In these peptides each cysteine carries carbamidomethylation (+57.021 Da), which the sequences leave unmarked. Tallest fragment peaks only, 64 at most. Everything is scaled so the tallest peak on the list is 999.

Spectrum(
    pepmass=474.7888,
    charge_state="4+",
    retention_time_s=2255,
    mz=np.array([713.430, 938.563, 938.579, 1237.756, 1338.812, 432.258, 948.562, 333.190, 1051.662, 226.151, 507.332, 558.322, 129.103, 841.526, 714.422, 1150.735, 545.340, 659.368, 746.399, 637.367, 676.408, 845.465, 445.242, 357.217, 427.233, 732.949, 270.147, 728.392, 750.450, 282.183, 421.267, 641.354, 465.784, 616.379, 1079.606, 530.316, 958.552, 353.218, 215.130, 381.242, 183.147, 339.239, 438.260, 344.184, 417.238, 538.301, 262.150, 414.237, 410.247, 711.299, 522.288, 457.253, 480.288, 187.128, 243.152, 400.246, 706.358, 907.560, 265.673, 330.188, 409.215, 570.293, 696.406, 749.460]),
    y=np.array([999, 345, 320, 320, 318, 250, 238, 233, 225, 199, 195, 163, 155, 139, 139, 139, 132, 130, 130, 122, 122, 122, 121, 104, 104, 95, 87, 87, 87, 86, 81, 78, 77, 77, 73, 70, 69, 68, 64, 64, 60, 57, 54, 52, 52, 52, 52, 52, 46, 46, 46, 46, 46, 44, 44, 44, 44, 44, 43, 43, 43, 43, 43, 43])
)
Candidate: GKGTTITSVLPKPALVASR (0.98)
Modifications: none; Elemental formula: C84H150N24O25; Mass error: +3.0 ppm; Bonds covered: 13 of 18; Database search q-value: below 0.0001; From protein: Carbamoyl-phosphate synthase [ammonia], mitochondrial (Cps1, Q8C196); Position in protein: 401-419; Taxon: Mus musculus; Precursor neutral mass: 1895.126 Da; Residues whose order the peaks leave open: G1-T5, S18-R19
Peak identities: {"713.430": "y7", "938.579": "y9", "1237.756": "y12", "1338.812": "y13", "432.258": "y4", "948.562": "p^2", "333.190": "y3", "1051.662": "y10", "507.332": "int PKPAL", "558.322": "b6", "841.526": "y8", "1150.735": "y11", "545.340": "y5", "659.368": "b7", "746.399": "b8", "676.408": "b14^2", "845.465": "b9", "445.242": "b5", "357.217": "y7^2", "427.233": "b5-18", "732.949": "b15^2", "728.392": "b8-18", "282.183": "int PAL", "421.267": "y8^2", "641.354": "b7-18", "616.379": "y6", "958.552": "b10", "339.239": "int LPK", "262.150": "y2", "414.237": "b9-18^2", "330.188": "b7^2", "696.406": "y7-17"}

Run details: In terms of species, the sample is from Mus musculus. Experimental condition: material: liver. Enzymatic digestion was performed using trypsin. The mass spectrometer was TripleTOF 5600.